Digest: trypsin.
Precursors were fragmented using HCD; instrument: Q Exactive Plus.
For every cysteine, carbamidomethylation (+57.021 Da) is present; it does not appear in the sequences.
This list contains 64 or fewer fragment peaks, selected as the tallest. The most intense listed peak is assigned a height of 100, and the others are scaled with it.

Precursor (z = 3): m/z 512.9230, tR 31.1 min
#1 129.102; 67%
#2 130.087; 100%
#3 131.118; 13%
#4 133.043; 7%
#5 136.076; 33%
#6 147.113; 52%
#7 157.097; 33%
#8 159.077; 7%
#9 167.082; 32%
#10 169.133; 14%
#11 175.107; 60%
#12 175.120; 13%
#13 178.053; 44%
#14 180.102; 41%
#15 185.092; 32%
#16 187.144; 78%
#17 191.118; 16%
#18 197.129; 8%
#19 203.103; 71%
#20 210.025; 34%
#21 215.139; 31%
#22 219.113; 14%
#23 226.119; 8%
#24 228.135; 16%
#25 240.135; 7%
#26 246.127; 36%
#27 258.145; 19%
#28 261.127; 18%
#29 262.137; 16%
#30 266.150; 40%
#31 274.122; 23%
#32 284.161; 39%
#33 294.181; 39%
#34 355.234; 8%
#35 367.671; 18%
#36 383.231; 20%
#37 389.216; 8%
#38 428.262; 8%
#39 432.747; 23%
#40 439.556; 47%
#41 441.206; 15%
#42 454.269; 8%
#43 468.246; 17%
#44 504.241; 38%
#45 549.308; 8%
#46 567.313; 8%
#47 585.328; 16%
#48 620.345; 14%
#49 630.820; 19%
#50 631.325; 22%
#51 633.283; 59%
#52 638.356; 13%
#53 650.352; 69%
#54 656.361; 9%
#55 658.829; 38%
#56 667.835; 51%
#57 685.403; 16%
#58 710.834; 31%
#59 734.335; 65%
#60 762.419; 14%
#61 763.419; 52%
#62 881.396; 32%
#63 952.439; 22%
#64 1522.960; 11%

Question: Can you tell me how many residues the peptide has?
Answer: Peptide length = 14 residues.

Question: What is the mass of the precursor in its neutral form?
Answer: Taking the proton mass 1.00728 off the m/z and then multiplying by 3 gives 1535.747 Da.

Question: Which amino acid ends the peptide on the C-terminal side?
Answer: Lysine, written K.

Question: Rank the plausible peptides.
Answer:
  TTPSVVAFTEDNQK (confidence 0.99)

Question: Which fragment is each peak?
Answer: 129.10: y1-H2O, 130.09: y1-NH3, 147.11: y1, 175.11: a2, 185.09: b2-H2O, 191.12: internal AF-CO, 203.10: b2, 219.11: internal AF, 258.15: y2-NH3, 266.15: internal PSV-H2O, 284.16: internal PSV, 367.67: y6^2+, 383.23: internal PSVV, 389.22: y3, 441.21: y7^2+, 454.27: internal PSVVA, 468.25: b5-H2O, 504.24: y4, 567.31: b6-H2O, 585.33: b6, 633.28: y5, 638.36: b7-H2O, 656.36: b7, 658.83: y12-H2O^2+, 667.84: y12^2+, 734.34: y6, 881.40: y7, 952.44: y8

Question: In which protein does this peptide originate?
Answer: Heat shock 70 kDa protein, mitochondrial (mhsp70, Q8I0H7), residues 63 to 76.